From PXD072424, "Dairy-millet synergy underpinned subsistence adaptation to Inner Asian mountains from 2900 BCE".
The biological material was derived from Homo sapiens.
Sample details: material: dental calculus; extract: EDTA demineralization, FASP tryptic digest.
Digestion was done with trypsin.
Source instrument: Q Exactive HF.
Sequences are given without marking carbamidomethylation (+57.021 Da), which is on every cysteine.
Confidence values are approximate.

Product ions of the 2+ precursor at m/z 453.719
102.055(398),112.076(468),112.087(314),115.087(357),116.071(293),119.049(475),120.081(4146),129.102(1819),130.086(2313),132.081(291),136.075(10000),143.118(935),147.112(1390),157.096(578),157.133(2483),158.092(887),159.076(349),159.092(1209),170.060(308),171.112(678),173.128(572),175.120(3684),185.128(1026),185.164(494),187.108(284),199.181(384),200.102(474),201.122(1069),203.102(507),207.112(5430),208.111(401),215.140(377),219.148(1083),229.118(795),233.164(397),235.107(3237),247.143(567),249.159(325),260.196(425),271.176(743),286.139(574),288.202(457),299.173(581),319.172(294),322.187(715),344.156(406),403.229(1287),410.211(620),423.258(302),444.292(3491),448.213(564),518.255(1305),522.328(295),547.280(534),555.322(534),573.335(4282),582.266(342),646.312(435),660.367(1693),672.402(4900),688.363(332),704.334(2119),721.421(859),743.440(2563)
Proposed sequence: TTWDIDR, probability 0.85
Calculated mass: 905.4243 Da | Intensity explained: 14% | Measured neutral mass: 905.423 Da | Residues the ladder does not order: I5-D6
What each peak is:
102.055(398) (unassigned),112.076(468) (unassigned),112.087(314) (imm(R-NH3)),115.087(357) (unassigned),116.071(293) (unassigned),119.049(475) (unassigned),120.081(4146) (unassigned),129.102(1819) (unassigned),130.086(2313) (unassigned),132.081(291) (unassigned),136.075(10000) (unassigned),143.118(935) (unassigned),147.112(1390) (unassigned),157.096(578) (unassigned),157.133(2483) (unassigned),158.092(887) (y1-NH3),159.076(349) (unassigned),159.092(1209) (imm(W)),170.060(308) (unassigned),171.112(678) (unassigned),173.128(572) (unassigned),175.120(3684) (y1),185.128(1026) (unassigned),185.164(494) (unassigned),187.108(284) (unassigned),199.181(384) (unassigned),200.102(474) (unassigned),201.122(1069) (unassigned),203.102(507) (b2),207.112(5430) (unassigned),208.111(401) (unassigned),215.140(377) (unassigned),219.148(1083) (unassigned),229.118(795) (unassigned),233.164(397) (unassigned),235.107(3237) (unassigned),247.143(567) (unassigned),249.159(325) (unassigned),260.196(425) (unassigned),271.176(743) (unassigned),286.139(574) (unassigned),288.202(457) (unassigned),299.173(581) (unassigned),319.172(294) (unassigned),322.187(715) (unassigned),344.156(406) (y5-NH3++),403.229(1287) (y3),410.211(620) (unassigned),423.258(302) (unassigned),444.292(3491) (unassigned),448.213(564) (unassigned),518.255(1305) (y4),522.328(295) (unassigned),547.280(534) (unassigned),555.322(534) (unassigned),573.335(4282) (unassigned),582.266(342) (unassigned),646.312(435) (unassigned),660.367(1693) (unassigned),672.402(4900) (unassigned),688.363(332) (unassigned),704.334(2119) (y5),721.421(859) (unassigned),743.440(2563) (unassigned)